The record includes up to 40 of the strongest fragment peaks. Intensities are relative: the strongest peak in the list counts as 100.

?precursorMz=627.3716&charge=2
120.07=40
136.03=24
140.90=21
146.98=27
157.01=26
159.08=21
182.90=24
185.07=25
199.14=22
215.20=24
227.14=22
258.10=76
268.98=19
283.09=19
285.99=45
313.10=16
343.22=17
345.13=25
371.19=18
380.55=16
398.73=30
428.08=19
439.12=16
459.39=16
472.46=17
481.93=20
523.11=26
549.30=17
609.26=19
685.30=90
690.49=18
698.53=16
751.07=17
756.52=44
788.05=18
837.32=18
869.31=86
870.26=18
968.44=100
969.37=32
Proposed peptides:
* WVVLAPLVSNR, 90%
Molecular formula: C59H96N16O14; Calculated mass: 1252.7292 Da; Precursor error: -0.4 ppm; Matched intensity: 46%; Cleavages seen: 4 of 10; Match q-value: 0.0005; From protein: Integrator complex subunit 15 (IntS15, Q9VPF9); Residues: 257-267; Measured neutral mass: 1252.729 Da
Peaks accounted for: 685.30: y(6); 343.22: y(6)^2+; 756.52: y(7); 869.31: y(8); 968.44: y(9); 285.99: b(2); 157.01: y(1)-H2O; 258.10: a(2); 870.26: y(8) 13C; 969.37: y(9) 13C

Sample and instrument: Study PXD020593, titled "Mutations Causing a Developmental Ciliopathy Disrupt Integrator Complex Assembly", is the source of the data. Organisms in this study: Drosophila melanogaster and Homo sapiens. Protein cleavage by trypsin. Mass spectrometer: Orbitrap Fusion. Fragments were measured at unit resolution, so match them within 0.5 m/z.